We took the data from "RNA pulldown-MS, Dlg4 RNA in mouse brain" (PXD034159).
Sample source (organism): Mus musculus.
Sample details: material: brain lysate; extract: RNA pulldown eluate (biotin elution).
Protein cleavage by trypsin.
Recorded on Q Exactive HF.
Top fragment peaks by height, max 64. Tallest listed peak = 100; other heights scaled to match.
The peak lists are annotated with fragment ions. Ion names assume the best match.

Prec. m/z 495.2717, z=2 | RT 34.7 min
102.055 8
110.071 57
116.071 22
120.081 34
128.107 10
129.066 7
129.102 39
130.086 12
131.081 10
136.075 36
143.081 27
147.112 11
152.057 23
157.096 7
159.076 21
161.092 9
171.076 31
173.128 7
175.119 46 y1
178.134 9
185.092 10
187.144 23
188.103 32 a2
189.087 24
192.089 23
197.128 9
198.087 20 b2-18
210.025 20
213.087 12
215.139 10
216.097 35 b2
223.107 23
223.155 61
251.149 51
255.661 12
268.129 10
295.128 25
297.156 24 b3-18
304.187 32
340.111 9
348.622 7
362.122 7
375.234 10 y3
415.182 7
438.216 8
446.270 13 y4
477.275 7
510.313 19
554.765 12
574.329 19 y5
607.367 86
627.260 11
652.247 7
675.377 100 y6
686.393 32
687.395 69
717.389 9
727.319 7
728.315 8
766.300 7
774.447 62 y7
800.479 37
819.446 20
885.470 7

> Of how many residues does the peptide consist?
9 residues long.

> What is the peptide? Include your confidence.
NTVTQALSR (confidence 99%)

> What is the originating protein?
Cortactin-binding protein 2 (Cttnbp2, B9EJA2), residues 487 to 495.

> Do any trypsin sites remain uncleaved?
Zero missed sites.